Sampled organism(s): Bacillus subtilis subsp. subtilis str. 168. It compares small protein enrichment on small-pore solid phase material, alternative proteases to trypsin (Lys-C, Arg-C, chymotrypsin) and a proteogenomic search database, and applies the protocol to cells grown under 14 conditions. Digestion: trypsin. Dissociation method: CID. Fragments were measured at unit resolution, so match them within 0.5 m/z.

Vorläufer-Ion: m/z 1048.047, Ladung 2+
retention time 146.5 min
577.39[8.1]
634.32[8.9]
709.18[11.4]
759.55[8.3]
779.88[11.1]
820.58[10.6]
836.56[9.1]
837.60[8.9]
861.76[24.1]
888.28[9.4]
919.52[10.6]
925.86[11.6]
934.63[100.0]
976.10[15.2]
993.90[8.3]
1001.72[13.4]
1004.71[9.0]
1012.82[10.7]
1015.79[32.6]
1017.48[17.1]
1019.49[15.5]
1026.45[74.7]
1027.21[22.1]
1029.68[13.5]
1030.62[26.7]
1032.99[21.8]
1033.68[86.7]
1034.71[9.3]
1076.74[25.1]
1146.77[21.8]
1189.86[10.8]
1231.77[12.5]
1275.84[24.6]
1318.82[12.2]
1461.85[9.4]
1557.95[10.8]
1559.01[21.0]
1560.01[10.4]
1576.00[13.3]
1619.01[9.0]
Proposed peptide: [Carbamyl]-TIDFGGWELPVQFSSIKK - 0.90
PTMs: carbamylation on the N-terminus
Chemical formula: C98H147N23O28
Monoisotopic mass: 2094.0786 Da
Source protein: Aminomethyltransferase (gcvT, P54378)
Protein positions: 18-35
Species: Bacillus subtilis
Measured neutral mass: 2094.079 Da
Peak assignments: 1033.68 y9, 1275.84 y11, 1146.77 y10, 976.10 y17 2+, 1576.00 y14, 1557.95 y14-H2O, 820.58 y7-NH3 or b7, 919.52 y16 2+ or y8-NH3, 1461.85 y12, 1034.71 y9 M+1, 634.32 b6, 577.39 b5